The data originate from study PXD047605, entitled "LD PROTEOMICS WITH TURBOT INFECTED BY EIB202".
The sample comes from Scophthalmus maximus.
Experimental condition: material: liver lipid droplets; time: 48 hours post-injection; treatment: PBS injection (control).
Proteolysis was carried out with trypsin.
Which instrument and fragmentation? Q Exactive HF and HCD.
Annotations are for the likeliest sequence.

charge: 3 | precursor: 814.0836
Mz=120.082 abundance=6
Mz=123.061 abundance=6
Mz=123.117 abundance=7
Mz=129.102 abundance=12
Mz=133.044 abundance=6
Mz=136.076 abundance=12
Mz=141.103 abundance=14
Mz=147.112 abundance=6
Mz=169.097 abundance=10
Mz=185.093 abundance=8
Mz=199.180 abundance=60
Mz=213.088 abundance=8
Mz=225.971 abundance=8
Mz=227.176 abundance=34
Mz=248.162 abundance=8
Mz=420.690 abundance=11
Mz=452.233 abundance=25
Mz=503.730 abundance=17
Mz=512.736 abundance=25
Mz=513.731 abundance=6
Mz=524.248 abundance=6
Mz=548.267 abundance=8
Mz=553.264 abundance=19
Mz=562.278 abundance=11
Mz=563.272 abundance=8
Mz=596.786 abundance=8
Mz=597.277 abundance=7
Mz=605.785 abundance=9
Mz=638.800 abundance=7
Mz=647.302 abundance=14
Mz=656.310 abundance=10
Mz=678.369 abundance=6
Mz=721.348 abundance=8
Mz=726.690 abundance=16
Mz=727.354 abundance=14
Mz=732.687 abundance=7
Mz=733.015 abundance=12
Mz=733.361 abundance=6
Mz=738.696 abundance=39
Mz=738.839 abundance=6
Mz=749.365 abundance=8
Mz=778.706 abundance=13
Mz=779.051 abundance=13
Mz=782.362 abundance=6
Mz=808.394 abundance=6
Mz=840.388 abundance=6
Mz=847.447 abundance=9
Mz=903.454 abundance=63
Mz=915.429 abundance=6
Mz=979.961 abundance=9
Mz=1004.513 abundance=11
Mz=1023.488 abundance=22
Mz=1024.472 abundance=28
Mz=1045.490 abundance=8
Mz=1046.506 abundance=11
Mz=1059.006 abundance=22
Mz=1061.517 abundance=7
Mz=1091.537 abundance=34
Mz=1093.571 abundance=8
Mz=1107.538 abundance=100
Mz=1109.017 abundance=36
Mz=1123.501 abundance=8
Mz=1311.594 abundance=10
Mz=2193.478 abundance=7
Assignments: 147.112 [y1 +K], 248.162 [y2 +T], 903.454 [y8], 452.233 [y8^2+], 1004.513 [y9 +T], 1091.537 [y10 +S], 979.961 [y18^2+], 1023.488 [y19^2+ +S], 1059.006 [y20^2+ +A], 1107.538 [y21^2+ +P], 738.696 [y21^3+], 227.176 [b2 +IL], 129.102 [y1-H2O], 199.180 [a2], 808.394 [p-NH3^3+], 141.103 [PA-CO internal], 169.097 [PA internal], 185.093 [PS internal], 133.044 [imm. C(cam)]
Rank 1: ILPASGRPNC(+57.02)PSVSTPESWGVTK
Assignment confidence: high
Mods: carbamidomethylation on C10; Calculated monoisotopic mass: 2439.2216 Da; Mass error: +3.0 ppm; Intensity explained: 51%; Bonds covered: 9 of 22; Precursor neutral mass: 2439.229 Da